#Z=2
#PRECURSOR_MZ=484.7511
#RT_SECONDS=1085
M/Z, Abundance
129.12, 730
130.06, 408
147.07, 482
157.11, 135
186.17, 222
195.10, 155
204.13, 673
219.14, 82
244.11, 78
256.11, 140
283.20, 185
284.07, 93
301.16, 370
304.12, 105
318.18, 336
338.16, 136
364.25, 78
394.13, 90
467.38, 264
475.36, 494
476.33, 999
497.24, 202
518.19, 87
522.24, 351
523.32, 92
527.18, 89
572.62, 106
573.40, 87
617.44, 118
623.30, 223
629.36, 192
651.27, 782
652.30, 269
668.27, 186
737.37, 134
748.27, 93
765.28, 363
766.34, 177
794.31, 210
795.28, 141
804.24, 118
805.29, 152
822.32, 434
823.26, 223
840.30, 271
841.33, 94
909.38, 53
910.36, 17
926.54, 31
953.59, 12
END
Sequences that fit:
* RFFAENGK (confidence 99%)
Molecular formula: C44H65N13O12; Calculated monoisotopic mass: 967.4876 Da; Share of listed intensity explained: 61%; Precursor neutral mass: 967.488 Da
Assignments: y1 = 147.07, y2 = 204.13, y3 = 318.18, y5 = 518.19, b2 = 304.12, b4 = 522.24, b5 = 651.27, b6 = 765.28, b7 = 822.32, y2-18 = 186.17, y3-17 = 301.16, y7-18 = 794.31, b6-17 = 748.27, b7-17 = 805.29, a1 = 129.12, a5 = 623.30, a6 = 737.37, p-18(2+) = 475.36, b4+i = 523.32, b5+i = 652.30, b6+i = 766.34, b7+i = 823.26

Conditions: The enzyme used for digestion was trypsin. Instrument = Orbitrap Fusion; fragmentation = HCD. MS2 resolution: low (0.5 m/z tolerance).